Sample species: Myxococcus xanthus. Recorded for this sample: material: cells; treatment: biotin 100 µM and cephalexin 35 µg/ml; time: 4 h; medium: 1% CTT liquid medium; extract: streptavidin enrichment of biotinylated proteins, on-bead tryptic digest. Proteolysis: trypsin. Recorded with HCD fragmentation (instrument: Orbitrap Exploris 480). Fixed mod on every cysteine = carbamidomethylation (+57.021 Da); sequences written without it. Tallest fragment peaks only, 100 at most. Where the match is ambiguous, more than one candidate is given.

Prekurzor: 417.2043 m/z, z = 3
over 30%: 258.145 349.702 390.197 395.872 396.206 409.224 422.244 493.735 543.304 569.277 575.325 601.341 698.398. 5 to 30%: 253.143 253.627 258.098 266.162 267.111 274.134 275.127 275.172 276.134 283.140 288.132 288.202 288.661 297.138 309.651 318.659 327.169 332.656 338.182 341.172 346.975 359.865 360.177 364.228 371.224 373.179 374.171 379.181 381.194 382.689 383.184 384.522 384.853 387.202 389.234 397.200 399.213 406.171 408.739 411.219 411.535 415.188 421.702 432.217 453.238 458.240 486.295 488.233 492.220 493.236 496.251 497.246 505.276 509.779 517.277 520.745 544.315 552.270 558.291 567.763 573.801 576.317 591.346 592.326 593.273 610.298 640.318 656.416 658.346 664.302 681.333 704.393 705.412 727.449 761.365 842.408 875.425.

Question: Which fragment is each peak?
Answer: {"y2": 275.172, "y3": 422.244, "y4": 569.277, "y5": 640.318, "b2": 266.162, "b4": 496.251, "b5": 610.298, "b6": 681.333, "b6++": 341.172, "y2-NH3": 258.145, "y4-CH4SO": 505.276, "y5-CH4SO": 576.317, "b5-NH3": 593.273, "b5-NH3++": 297.138, "b6-NH3": 664.302, "b6-NH3++": 332.656, "b7-NH3++": 406.171, "p-CH4SO+++": 395.872, "p-NH3+++": 411.535, "p-CH4SO+++ iso1": 396.206}

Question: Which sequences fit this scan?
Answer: KHETNAM[Oxidation]FQK
Assignment confidence: near certain
Close rivals: none

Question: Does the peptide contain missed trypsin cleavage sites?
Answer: The peptide has 1, after K1.